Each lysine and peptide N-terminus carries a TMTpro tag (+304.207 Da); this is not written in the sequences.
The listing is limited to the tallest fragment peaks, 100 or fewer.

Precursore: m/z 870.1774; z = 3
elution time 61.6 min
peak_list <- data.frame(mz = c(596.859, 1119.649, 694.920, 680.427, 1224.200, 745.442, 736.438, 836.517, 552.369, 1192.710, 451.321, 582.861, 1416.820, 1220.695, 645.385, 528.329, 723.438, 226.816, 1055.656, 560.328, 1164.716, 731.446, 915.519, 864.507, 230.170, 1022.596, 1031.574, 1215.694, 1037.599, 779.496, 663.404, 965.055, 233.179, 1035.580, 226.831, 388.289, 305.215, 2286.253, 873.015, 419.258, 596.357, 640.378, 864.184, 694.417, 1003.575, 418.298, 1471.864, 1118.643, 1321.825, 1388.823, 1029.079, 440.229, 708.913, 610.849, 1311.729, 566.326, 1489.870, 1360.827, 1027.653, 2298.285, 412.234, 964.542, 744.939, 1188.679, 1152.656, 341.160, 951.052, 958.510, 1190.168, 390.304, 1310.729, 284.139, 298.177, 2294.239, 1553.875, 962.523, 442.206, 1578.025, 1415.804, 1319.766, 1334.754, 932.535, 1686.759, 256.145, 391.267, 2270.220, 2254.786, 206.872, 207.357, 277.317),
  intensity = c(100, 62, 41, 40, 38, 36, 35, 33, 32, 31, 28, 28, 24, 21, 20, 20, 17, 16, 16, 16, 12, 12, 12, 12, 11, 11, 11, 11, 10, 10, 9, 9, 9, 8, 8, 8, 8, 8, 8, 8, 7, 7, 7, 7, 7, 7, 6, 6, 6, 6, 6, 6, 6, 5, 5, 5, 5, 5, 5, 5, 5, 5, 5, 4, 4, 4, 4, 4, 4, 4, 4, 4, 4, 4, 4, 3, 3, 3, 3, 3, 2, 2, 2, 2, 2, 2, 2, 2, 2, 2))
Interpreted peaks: b5++ 596.859, y7 1119.649, b7++ 694.920, y3 680.427, b8++ 745.442, b8-H2O++ 736.438, y5 836.517, y2 552.369, b5 1192.710, y1 451.321, y10 1416.820, y8 1220.695, b6++ 645.385, b4++ 528.329, b4 1055.656, y7++ 560.328, a5 1164.716, b11++ 915.519, prec-NH3+++ 864.507, y6 1022.596, y4 779.496, y3-NH3 663.404, b12++ 965.055, intact tag 305.215, b1 419.258, b8-H2O 1471.864, b7 1388.823, b13++ 1029.079, internal PWGV 440.229, y10++ 708.913, y8++ 610.849, b2 566.326, b8 1489.870, a7 1360.827, a4 1027.653, internal PWG 341.160, internal PW 284.139, internal PVT 298.177, y11 1553.875, internal TPWG 442.206, y9 1319.766, internal PW-CO 256.145, a1 391.267
Rank 1: NFGKHPVTPWGVQTK, near certain, 99%
Mods: only the fixed ones
Theoretical neutral mass: 2607.5107 Da
Backbone bonds with an ion: 13 of 14
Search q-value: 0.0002
Measured neutral mass: 2607.510 Da

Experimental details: Digestion: trypsin. Which instrument? Orbitrap Fusion Lumos.